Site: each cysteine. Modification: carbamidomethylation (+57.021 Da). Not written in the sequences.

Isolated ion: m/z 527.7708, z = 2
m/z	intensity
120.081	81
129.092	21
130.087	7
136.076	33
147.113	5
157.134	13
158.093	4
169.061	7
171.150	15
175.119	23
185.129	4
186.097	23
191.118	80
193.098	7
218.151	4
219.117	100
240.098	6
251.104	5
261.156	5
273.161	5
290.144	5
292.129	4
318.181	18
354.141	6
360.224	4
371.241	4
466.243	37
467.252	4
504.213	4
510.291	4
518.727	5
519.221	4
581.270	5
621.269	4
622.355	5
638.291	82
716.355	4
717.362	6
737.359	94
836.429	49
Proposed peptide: AFVVGDYQR
ID confidence: 99%
Lower-ranked matches: none in contention
Mods: none; Elemental formula: C48H71N13O14; Monoisotopic mass: 1053.5243 Da; Error: +2.6 ppm; Explained intensity: 65%; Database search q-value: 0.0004; Protein match: Methyltransferase type 11 domain-containing protein (BruAb1_1068, F8WJR2); Position in protein: 223-231; Protein's organism: Brucella abortus; Order not shown by the fragments: A1-F2, Y7-Q8
Interpreted peaks: imm. F 120.081, imm. Y 136.076, y1-NH3 158.093, y1 175.119, a2 191.118, internal YQ 292.129, b3 318.181, y3 466.243, y4 581.270, y5-NH3 621.269, y5 638.291, y6 737.359, y7 836.429

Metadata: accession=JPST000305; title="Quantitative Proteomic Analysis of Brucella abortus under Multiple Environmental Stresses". The sample comes from Brucella abortus. Cells were washed, sonicated in lysis buffer, then proteins were reduced, alkylated and trypsin-digested in solution. Nano-LC C18, 195 min gradient, Q Exactive HF, data-dependent top-15 HCD, label-free quantification with Proteome Discoverer/SEQUEST. Experimental condition: strain: 104-M; material: cells. The enzyme used for digestion was trypsin.